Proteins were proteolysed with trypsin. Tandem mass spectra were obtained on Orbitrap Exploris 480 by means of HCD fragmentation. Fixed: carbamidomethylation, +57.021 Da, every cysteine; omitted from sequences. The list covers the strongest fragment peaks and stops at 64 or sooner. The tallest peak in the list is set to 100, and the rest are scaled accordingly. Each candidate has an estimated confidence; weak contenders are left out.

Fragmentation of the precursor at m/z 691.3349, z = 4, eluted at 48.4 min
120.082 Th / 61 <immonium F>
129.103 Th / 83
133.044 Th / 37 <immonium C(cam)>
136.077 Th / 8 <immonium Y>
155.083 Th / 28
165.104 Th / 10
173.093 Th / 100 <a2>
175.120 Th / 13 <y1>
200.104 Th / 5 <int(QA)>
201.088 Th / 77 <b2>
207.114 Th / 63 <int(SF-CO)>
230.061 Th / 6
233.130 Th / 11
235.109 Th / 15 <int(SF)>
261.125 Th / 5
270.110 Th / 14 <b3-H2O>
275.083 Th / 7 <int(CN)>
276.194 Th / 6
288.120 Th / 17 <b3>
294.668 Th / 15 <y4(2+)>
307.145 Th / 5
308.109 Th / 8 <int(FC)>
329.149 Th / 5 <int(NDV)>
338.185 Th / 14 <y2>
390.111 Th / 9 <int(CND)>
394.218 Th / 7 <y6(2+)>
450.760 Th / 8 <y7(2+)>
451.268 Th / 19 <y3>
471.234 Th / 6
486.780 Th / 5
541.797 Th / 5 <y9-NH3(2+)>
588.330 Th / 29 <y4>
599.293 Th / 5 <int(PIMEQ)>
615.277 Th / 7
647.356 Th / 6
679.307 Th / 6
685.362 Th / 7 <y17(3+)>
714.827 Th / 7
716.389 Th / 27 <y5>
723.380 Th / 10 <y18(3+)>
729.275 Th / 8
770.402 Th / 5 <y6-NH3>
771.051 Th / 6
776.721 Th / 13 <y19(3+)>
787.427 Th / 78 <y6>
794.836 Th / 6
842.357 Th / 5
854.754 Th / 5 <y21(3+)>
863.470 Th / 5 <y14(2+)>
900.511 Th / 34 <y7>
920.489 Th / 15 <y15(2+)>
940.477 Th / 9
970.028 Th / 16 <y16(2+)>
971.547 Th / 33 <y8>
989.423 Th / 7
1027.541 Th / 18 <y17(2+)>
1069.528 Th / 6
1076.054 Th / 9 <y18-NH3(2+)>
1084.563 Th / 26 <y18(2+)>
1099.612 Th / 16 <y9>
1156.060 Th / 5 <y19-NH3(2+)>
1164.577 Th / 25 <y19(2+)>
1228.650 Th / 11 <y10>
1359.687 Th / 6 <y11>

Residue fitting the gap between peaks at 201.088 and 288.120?
They sit 87.032 apart, and that matches serine (S) (residue mass 87.032).

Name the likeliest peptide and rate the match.
AESFCNDVNRPIMEQAIAQHLYR (99%)

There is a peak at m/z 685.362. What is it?
You are looking at y17(3+) at m/z 685.362, which corresponds to the last 17 residues (DVNRPIMEQAIAQHLYR), charge 3+.

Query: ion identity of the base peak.
m/z 173.093 is labelled a2, which refers to the first 2 residues (AE), charge 1+, minus CO.

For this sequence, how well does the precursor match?
Theory gives m/z 691.3339; the error is then +1.5 ppm.